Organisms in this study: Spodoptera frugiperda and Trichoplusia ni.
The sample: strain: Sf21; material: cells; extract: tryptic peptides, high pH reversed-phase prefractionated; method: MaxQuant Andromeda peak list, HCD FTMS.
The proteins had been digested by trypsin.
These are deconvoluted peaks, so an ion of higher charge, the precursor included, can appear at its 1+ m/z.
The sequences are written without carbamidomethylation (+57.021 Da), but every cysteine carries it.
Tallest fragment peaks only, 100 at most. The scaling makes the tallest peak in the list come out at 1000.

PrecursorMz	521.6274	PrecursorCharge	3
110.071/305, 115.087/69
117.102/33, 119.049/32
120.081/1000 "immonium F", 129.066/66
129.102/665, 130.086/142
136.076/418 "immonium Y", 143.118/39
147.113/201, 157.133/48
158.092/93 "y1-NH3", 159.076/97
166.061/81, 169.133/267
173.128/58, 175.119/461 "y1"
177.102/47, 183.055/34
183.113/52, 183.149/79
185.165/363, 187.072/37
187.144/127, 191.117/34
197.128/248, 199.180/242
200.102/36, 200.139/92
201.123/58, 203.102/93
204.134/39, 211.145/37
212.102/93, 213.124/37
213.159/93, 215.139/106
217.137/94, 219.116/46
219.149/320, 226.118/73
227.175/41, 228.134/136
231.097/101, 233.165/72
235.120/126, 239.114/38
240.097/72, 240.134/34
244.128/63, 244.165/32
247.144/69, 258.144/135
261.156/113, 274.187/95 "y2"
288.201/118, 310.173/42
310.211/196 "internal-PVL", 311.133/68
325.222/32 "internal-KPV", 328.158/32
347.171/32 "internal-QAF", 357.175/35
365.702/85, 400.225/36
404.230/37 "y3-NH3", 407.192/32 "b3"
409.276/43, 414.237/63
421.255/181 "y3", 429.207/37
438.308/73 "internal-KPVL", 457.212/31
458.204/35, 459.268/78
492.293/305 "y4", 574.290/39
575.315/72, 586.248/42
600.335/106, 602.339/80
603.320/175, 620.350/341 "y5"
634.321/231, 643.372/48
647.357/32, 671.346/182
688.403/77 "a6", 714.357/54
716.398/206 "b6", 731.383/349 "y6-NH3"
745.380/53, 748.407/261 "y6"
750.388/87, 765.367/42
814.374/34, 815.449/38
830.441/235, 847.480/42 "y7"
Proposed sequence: YDKPVLVQQAFVR
Confidence in the match: 0.99
Alternative assignments: none
Mods: none | Explained intensity: 35% | Bonds covered: 8 of 12 | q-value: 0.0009 | Neutral mass: 1561.860 Da